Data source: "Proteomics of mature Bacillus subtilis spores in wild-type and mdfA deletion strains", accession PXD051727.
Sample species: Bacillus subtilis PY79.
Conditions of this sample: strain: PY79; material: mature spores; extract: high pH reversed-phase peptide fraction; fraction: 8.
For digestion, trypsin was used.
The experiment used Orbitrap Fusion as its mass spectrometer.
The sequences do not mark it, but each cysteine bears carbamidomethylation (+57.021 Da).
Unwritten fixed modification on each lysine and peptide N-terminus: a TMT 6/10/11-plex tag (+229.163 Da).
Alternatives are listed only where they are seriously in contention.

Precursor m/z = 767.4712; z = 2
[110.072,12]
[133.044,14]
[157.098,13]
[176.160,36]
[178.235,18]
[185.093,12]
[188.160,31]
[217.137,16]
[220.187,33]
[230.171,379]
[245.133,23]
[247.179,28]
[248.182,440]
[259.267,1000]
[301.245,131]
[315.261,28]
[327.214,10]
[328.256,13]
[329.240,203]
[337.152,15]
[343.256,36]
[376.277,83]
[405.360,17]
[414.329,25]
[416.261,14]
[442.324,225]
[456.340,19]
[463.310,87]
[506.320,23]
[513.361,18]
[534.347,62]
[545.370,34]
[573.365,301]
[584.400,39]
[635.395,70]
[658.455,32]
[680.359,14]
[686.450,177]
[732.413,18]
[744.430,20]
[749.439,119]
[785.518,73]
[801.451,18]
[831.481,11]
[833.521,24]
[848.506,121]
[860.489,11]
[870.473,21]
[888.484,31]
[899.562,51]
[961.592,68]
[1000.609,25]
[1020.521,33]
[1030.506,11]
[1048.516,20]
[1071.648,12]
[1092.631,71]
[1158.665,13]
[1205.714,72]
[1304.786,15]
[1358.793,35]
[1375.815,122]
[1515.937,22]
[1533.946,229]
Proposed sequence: VLMIVNTASK
Certainty: fairly high
PTMs: only the fixed ones
Formula: C63[13C]8H126N14[15N]2O18S
Calculated mass: 1532.9366 Da
Precursor error: -5.7 ppm
Bond coverage: 9 of 9
Taxon: Bacillus subtilis
Observed mass: 1532.928 Da
Residues the ladder does not order: none
Peak identities:
376.277: y1
463.310: y2
534.347: y3
635.395: y4
749.439: y5
848.506: y6
961.592: y7
1092.631: y8
1205.714: y9
329.240: b1
442.324: b2
573.365: b3
686.450: b4
785.518: b5
899.562: b6
1000.609: b7
1071.648: b8
732.413: y5-NH3
831.481: y6-NH3
301.245: a1
414.329: a2
545.370: a3
658.455: a4
1533.946: p
217.137: internal-LM-CO
245.133: internal-LM
230.171: tag ion